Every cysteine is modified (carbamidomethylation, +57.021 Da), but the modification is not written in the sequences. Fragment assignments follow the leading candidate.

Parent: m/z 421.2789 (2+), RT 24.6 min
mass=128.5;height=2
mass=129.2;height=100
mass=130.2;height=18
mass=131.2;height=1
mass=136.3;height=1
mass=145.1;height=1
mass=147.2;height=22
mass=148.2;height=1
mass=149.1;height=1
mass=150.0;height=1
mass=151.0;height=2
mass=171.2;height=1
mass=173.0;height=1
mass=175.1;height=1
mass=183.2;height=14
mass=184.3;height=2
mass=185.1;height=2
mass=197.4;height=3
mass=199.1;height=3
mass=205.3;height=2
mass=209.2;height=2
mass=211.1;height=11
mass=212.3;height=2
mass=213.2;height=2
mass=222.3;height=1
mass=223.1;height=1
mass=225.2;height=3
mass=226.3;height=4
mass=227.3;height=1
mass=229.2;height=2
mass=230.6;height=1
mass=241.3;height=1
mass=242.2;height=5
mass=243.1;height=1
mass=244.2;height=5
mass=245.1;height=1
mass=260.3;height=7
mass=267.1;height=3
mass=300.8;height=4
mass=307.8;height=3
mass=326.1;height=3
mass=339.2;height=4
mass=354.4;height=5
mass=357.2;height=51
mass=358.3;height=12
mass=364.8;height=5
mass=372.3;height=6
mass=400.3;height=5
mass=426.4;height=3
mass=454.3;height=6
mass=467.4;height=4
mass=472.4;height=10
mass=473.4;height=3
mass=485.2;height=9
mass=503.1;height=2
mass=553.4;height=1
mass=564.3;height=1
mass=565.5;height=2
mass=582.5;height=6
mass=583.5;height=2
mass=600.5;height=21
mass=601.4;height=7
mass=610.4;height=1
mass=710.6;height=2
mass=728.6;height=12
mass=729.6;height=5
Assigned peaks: 129.2: y1-H2O, 147.2: y1, 225.2: b2-NH3, 260.3: y2, 300.8: y5^2, 339.2: b3-H2O, 357.2: b3, 358.3: b3 13C, 454.3: b4, 467.4: y4-H2O, 485.2: y4, 600.5: y5, 601.4: y5 13C
Peptide matches:
1. KLDPKIK - 35%
2. KIDPKLK - 35%
3. LKDPKIK - 10%
4. KLDLPKK - 10%
Observed mass: 840.543 Da

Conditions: The sample under study is from Flavobacterium sp. 316. Sample conditions: strain: DSM2064 (UW101); treatment: phosphate replete; dose: 1.4 mM KH2PO4; medium: Minimal A medium with glucose. The sample was digested using trypsin. For these measurements the instrument was Orbitrap Fusion ETD. Fragment masses are of low resolution, good to about 0.5 m/z.